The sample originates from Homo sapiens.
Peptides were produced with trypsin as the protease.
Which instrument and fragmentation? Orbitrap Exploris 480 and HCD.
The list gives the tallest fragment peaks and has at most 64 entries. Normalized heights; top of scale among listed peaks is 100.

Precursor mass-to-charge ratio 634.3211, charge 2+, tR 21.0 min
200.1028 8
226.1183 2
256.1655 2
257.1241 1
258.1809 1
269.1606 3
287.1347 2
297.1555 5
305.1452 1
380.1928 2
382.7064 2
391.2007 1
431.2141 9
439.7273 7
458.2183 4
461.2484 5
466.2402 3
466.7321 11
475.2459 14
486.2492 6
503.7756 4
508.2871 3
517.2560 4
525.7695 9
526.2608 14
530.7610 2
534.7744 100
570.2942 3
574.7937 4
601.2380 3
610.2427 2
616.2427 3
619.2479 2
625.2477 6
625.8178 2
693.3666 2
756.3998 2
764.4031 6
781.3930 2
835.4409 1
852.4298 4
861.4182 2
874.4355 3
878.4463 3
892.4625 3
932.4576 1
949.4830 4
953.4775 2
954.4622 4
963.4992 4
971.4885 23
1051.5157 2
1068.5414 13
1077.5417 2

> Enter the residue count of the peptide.
The peptide is 14 residues long.

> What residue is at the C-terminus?
Threonine, written T.

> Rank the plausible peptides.
* GAAPPGQKGQANAT, probability 99%

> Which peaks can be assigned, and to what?
y3 (305.1452), y9 (874.4355), y10 (971.4885), y10(2+) (486.2492), y11 (1068.5414), y11(2+) (534.7744), y12(2+) (570.2942), b3 (200.1028), b4 (297.1555), b9 (764.4031), b9(2+) (382.7064), b10 (892.4625), b11 (963.4992), b12 (1077.5417), b13(2+) (574.7937), y3-H2O (287.1347), y10-H2O (953.4775), y10-NH3 (954.4622), y11-NH3 (1051.5157), y11-H2O(2+) (525.7695), y11-NH3(2+) (526.2608), b12-NH3(2+) (530.7610), a4 (269.1606), internal-GQA (257.1241), internal-PPGQ (380.1928), internal-PPGQK (508.2871)

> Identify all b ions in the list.
b3, b4, b9, b10, b11, b12 and b13.